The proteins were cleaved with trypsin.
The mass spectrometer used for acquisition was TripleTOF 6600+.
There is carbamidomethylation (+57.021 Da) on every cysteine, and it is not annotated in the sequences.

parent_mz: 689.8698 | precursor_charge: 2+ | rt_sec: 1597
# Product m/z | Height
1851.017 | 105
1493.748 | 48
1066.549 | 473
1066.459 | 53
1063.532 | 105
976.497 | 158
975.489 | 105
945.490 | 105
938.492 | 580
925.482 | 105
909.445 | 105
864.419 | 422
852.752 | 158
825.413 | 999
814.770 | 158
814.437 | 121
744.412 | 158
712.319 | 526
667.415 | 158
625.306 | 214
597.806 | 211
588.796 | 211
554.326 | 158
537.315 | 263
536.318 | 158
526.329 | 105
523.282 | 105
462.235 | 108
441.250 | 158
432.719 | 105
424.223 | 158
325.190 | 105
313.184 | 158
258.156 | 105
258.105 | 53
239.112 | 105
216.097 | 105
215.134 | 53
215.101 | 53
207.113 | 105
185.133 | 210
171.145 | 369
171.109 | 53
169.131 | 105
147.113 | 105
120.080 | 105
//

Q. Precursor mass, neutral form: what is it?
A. Multiplying (m/z − 1.00728) by 2 gives a neutral mass of 1377.725 Da.

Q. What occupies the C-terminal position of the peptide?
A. Arginine, i.e. R.

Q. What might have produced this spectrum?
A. ALQQILSYATDR
Probability correct: 99%
Not ruled out: none in contention

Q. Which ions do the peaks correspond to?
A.
- 462.235: y4
- 625.306: y5 +Y
- 712.319: y6 +S
- 825.413: y7 +L
- 938.492: y8 +I
- 1066.549: y9 +Q
- 597.806: y10++ +Q
- 313.184: b3 +ALQ
- 441.250: b4 +Q
- 554.326: b5 +I
- 667.415: b6 +L
- 588.796: y10-H2O++
- 424.223: b4-NH3
- 536.318: b5-H2O

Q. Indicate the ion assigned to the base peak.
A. m/z 825.413 is due to y7, that is, the last 7 residues (LSYATDR), charge 1+.

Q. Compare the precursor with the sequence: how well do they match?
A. The computed m/z is 689.8699; the error is therefore -0.1 ppm.

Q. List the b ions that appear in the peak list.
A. b3, b4, b5 and b6.